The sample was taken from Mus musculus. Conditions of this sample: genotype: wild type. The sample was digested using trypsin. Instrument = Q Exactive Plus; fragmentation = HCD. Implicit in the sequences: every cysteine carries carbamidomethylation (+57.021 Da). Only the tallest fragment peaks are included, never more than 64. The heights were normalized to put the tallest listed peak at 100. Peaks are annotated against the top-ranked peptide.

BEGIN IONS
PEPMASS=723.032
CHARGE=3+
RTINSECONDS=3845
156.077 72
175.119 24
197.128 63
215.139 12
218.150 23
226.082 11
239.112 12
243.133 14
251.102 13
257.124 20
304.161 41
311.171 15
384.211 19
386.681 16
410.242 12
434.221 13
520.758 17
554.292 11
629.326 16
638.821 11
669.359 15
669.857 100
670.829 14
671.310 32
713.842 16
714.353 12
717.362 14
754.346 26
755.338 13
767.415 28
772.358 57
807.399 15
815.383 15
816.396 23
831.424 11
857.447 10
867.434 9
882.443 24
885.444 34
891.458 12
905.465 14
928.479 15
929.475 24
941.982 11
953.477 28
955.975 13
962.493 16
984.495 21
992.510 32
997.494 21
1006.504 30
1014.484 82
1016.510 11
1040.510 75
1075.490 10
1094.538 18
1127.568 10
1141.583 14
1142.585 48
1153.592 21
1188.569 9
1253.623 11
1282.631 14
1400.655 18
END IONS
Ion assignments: 156.08 y1 | 197.13 internal-PV | 215.14 internal-TL | 239.11 y2-18 | 243.13 internal-LE | 257.12 y2 | 384.21 y7(2+) | 386.68 b7(2+) | 434.22 b8-18(2+) | 520.76 y10(2+) | 554.29 y5 | 671.31 b6 | 754.35 b7-18 | 755.34 b7-17 | 767.42 y7 | 772.36 b7 | 807.40 b15(2+) | 857.45 a8 | 867.43 b8-18 | 882.44 y8 | 885.44 b8 | 953.48 y9 | 955.98 b18(2+) | 997.49 b19-18(2+) | 1006.50 b19(2+) | 1014.48 b9 | 1040.51 y10 | 1127.57 b10 | 1153.59 y11 | 1282.63 y12 | 1400.66 b13
Sequence: RQEGAETLELSADGRPVTTH
Chance of being right: 99%
Mods: none
Bonds covered: 11 of 19
Protein match: Vesicular glutamate transporter 1 (Slc17a7, Q3TXX4)
Observed mass: 2166.074 Da
Peptide ends: one end was not made by the enzyme
Order not shown by the fragments: R1-E6, G14-R15, P16-T18